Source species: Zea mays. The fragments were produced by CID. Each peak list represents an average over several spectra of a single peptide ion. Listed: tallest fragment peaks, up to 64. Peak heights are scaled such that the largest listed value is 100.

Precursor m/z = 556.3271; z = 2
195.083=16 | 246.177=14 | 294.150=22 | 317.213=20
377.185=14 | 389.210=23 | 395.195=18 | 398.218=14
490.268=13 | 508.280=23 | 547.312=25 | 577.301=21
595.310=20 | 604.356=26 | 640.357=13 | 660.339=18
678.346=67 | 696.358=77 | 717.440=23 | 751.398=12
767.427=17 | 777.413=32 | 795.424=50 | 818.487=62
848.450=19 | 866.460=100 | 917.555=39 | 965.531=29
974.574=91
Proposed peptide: HGVTISTVAVK
Est. probability: 0.99
Modifications: none
Formula: C49H86N14O15
Intensity explained: 95%
Residues whose order the peaks leave open: none
Fragment assignments: [(195.083, "b2+"), (246.177, "y2+"), (294.150, "b3+"), (317.213, "y3+"), (377.185, "b4-H2O+"), (389.210, "b8-H2O++"), (395.195, "b4+"), (398.218, "b8++"), (490.268, "b5-H2O+"), (508.280, "b5+"), (547.312, "p-H2O++"), (577.301, "b6-H2O+"), (595.310, "b6+"), (604.356, "y6+"), (678.346, "b7-H2O+"), (696.358, "b7+"), (717.440, "y7+"), (767.427, "a8+"), (777.413, "b8-H2O+"), (795.424, "b8+"), (818.487, "y8+"), (848.450, "b9-H2O+"), (866.460, "b9+"), (917.555, "y9+"), (965.531, "b10+"), (974.574, "y10+")]